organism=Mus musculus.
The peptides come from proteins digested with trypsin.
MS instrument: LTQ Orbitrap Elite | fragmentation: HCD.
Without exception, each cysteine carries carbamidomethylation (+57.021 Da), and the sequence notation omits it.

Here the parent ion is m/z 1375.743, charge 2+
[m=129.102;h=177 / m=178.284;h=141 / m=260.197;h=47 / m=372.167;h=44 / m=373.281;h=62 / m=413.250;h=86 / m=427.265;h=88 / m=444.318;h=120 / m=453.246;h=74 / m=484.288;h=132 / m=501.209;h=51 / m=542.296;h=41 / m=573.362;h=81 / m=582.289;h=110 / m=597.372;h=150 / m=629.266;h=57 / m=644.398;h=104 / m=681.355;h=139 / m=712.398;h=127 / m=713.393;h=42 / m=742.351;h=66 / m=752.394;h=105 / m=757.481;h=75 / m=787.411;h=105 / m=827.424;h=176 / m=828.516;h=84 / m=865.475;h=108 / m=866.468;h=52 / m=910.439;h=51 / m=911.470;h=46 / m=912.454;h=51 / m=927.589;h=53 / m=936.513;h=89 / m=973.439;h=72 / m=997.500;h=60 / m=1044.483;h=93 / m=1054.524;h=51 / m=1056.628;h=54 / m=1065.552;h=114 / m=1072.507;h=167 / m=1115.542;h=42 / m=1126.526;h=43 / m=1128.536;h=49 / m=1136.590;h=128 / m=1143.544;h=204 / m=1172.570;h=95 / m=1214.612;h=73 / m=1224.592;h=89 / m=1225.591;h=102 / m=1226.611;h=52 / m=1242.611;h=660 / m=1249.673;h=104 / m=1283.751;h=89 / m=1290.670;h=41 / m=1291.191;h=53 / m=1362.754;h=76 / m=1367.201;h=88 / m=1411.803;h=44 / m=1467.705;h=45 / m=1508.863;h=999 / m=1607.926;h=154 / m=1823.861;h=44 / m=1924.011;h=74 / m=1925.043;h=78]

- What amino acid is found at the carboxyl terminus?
  Lysine, written K.

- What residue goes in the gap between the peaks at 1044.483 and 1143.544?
  Spacing 99.061 -> valine (V), residue mass 99.068.

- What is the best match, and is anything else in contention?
  AVKNAIDDGCVVPGAGAVEVALAEALIK
Estimated probability: 99%
Alternative assignments: nothing close

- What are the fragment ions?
  129.102 = y1-18, 260.197 = y2, 373.281 = y3, 413.250 = b4, 427.265 = internal KNAI, 444.318 = y4, 453.246 = internal PGAGAV, 484.288 = b5, 573.362 = y5, 597.372 = b6, 644.398 = y6, 712.398 = b7, 757.481 = y7, 827.424 = b8, 828.516 = y8, 912.454 = b19(2+), 927.589 = y9, 997.500 = b21(2+), 1044.483 = b10, 1056.628 = y10, 1126.526 = b11-17, 1143.544 = b11, 1214.612 = a12, 1224.592 = b12-18, 1225.591 = b12-17, 1242.611 = b12, 1283.751 = y13, 1411.803 = y15, 1508.863 = y16, 1607.926 = y17